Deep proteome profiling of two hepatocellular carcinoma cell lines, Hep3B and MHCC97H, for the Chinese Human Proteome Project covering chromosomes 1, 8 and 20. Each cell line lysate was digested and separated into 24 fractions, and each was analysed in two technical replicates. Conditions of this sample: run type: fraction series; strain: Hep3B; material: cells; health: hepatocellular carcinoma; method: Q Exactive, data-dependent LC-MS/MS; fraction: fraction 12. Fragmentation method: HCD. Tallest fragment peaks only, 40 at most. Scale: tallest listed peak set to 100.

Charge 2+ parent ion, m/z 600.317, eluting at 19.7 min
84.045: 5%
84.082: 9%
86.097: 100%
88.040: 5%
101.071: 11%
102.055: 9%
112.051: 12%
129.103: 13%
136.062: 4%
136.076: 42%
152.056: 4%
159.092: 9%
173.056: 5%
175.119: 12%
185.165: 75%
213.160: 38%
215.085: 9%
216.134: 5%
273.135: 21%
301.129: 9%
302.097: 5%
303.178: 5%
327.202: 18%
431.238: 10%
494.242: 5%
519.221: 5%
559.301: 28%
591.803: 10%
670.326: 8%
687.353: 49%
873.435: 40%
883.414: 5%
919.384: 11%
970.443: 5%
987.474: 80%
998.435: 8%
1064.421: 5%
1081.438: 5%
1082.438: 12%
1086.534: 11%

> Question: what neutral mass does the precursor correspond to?
(m/z − 1.00728) × 2 = 1198.619 Da.

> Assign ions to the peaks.
175.119 [y1 +R] | 303.178 [y2 +Q] | 431.238 [y3 +Q] | 559.301 [y4 +Q] | 687.353 [y5 +Q] | 873.435 [y6 +W] | 987.474 [y7 +N] | 494.242 [y7^2] | 1086.534 [y8 +V] | 213.160 [b2 +IV] | 327.202 [b3 +N] | 670.326 [y5-NH3] | 970.443 [y7-NH3] | 185.165 [a2] | 591.803 [prec-NH3^2] | 273.135 [NW-CO internal] | 301.129 [NW internal] | 84.045 [imm Q-NH3] | 86.097 [imm L/I] | 101.071 [imm Q] | 159.092 [imm W]

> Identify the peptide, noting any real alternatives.
#1 IVNWQQQQR: very high

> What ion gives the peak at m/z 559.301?
At m/z 559.301: y4, corresponding to the last 4 residues (QQQR), charge 1+.

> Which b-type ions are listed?
b2 and b3.

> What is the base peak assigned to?
The signal at m/z 86.097 is annotated imm L/I: the immonium ion of leucine or isoleucine.

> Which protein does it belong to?
Large ribosomal subunit protein mL64 (GADD45GIP1, Q8TAE8), residues 132 to 140.